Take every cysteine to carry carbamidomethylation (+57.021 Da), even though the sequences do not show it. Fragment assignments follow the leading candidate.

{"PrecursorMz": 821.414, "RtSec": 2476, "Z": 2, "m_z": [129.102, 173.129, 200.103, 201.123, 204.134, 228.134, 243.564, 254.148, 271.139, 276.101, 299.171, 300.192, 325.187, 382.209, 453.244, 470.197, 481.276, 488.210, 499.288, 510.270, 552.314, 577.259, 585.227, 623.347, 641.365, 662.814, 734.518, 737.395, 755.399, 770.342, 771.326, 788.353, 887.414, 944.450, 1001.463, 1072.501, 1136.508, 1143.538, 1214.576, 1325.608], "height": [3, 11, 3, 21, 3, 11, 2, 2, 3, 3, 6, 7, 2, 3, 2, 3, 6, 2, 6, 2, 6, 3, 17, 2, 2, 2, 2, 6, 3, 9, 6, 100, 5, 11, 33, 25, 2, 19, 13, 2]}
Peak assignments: 204.13 is y2 | 577.26 is y6 | 788.35 is y9 | 887.41 is y10 | 944.45 is y11 | 1001.46 is y12 | 1072.50 is y13 | 1143.54 is y14 | 1214.58 is y15 | 201.12 is b2 | 300.19 is b3 | 499.29 is b5 | 641.37 is b7 | 755.40 is b9 | 129.10 is y1-H2O | 770.34 is y9-H2O | 771.33 is y9-NH3 | 1325.61 is y16-NH3 | 662.81 is y16-H2O++ | 481.28 is b5-H2O | 552.31 is b6-H2O | 623.35 is b7-H2O | 737.40 is b9-H2O | 173.13 is a2 | 200.10 is int(QA) | 228.13 is int(VQ) | 254.15 is int(GVP) | 271.14 is int(QAA) | 299.17 is int(VQA) | 470.20 is int(PGGGSN)
Potential peptides:
#1 SIVQAAAGGVPGGGSNN[+0.9840]GK: 85%
#2 SIVQAAAGGVPGGGSN[+0.9840]NGK: 10%
Elemental formula: C67H112N22O26
Protein match: PDZ and LIM domain protein 7 (PDLIM7, Q9NR12)
Residues: 260-278
Organism: Homo sapiens
Measured neutral mass: 1640.813 Da
Stretches of unproven order: S1-I2, P11-G13, G14-N17, G18-K19

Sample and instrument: Taxon: Homo sapiens. Sample details: strain: HCA2-hTert; material: primary fibroblasts; genotype: wild type; treatment: heavy SILAC labeling (13C6 Arg, 13C6 Lys); time: 4 days of labeling; medium: SILAC MEM with 15% dialyzed FBS; setting: confluent quiescent culture; fraction: 4. Fragment ions were generated by HCD.